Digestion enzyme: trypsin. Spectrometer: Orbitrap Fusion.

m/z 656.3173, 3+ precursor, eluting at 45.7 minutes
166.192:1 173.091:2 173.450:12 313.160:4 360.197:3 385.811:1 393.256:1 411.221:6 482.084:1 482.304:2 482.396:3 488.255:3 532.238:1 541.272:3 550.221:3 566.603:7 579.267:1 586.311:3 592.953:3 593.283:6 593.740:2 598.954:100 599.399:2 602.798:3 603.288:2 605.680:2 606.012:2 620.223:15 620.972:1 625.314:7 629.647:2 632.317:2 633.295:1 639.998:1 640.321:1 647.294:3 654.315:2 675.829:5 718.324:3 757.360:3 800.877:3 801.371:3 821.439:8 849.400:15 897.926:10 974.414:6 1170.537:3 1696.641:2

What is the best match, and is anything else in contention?
1) TAPPSYSGQQEPVHQGAGR, 99%

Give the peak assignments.
598.954: y17 3+ | 849.400: y16 2+ | 897.926: y17 2+ | 821.439: y8 | 566.603: y16 3+ | 625.314: y6 | 411.221: y8 2+ | 675.829: y13 2+ | 313.160: y6 2+ | 488.255: y5 | 360.197: y4 | 800.877: y15 2+ | 757.360: y14 2+ | 173.091: b2 | 632.317: y12 2+ | 532.238: int(PPSYS)